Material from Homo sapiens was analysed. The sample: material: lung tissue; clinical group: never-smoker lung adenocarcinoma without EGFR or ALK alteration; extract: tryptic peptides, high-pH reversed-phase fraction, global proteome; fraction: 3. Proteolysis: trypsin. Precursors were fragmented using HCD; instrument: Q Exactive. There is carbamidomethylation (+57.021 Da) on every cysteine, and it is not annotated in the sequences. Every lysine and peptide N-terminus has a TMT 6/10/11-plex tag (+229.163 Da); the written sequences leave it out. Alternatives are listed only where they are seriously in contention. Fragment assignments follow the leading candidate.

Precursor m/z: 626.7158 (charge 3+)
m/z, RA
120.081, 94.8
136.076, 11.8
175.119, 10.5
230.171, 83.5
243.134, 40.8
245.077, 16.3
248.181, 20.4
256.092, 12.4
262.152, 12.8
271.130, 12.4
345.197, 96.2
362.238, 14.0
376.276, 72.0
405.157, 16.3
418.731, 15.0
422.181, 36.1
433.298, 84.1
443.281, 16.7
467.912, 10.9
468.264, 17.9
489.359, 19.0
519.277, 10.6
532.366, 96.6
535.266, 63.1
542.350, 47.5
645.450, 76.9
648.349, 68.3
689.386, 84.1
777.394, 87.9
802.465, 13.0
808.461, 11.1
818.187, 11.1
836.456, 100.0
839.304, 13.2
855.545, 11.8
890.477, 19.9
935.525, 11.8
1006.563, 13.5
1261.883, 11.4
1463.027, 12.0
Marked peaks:
  376.276 y1
  433.298 y2
  532.366 y3
  645.450 y4
  443.281 b2
  542.350 b3
  689.386 b4
  836.456 b5
  935.525 b6
  1006.563 b7
  855.545 y6-NH3
  808.461 a5
  120.081 imm(F)
  230.171 cleaved tag
Peptide call: NVVM(ox)FVAQVLVGK, probability 0.99
Elemental formula: C81[13C]8H150N18[15N]2O21S | Share of listed intensity explained: 54% | Bond coverage: 10 of 12 | Protein: Zinc finger CCCH-type antiviral protein 1 (ZC3HAV1, Q7Z2W4) | Observed mass: 1877.126 Da | Residues whose order the peaks leave open: N1-V2, Q8-V9